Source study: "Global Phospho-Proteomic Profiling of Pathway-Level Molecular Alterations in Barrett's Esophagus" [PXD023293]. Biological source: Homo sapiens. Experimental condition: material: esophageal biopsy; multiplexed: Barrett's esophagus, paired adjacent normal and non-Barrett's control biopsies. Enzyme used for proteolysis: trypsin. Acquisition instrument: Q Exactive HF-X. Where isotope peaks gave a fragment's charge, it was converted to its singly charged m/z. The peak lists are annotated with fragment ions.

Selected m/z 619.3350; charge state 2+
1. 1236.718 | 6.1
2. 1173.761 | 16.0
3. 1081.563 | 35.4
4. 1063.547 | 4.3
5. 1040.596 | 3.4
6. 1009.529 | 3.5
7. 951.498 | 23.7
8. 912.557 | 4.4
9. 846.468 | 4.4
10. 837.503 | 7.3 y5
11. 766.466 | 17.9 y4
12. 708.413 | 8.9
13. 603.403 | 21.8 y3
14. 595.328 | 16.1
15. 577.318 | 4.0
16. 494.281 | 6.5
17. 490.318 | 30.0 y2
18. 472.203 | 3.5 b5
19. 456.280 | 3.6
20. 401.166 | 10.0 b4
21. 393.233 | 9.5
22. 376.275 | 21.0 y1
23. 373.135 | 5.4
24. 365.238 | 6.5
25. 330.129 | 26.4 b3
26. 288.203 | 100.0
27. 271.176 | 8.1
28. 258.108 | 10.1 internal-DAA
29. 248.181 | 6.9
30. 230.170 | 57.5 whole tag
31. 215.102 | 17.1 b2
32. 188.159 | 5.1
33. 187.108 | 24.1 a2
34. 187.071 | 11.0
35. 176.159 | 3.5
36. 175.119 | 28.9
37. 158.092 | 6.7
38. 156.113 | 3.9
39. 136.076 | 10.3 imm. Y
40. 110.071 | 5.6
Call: DVDAAYLNK[+229.1629]
Estimated confidence: 99%
Next best: -
Mods: a TMT 6/10/11-plex tag on K9
Theoretical neutral mass: 1236.6553 Da
Explained intensity: 43%
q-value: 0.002
Protein: Keratin, type II cytoskeletal 4 (KRT4, P19013)
Protein positions: 247-255
Protein's organism: Homo sapiens
Neutral mass: 1236.655 Da
Order not shown by the fragments: D1-V2